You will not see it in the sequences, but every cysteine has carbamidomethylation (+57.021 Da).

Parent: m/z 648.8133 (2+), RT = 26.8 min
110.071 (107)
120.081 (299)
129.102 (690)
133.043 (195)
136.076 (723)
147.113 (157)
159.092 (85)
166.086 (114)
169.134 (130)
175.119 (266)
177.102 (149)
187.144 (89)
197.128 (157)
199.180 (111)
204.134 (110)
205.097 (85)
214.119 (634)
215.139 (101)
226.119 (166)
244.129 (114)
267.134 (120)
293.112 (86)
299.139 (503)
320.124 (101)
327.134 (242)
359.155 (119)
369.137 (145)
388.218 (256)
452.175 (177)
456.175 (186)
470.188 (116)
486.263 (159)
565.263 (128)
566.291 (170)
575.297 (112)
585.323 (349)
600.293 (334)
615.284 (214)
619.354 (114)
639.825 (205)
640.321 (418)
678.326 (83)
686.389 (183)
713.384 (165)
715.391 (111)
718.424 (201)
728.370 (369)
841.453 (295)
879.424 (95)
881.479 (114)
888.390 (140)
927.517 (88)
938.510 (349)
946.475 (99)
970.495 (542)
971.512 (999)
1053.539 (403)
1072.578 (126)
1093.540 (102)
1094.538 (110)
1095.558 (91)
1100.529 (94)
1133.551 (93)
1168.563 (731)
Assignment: YYEILNNPDR (confident)
Formula: C58H85N15O19; Error: -2.0 ppm; Cleavages seen: 6 of 9; Order not fixed by the main ion series: N6-D9
Peaks accounted for: 175.119 [y1+], 615.284 [y5+], 728.370 [y6+], 841.453 [y7+], 970.495 [y8+], 1133.551 [y9+], 327.134 [b2+], 456.175 [b3+], 299.139 [a2+], 136.076 [immonium Y]

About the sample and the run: Organism(s): Scophthalmus maximus. Proteins were proteolysed with trypsin. Precursors were fragmented using HCD; instrument: Q Exactive HF.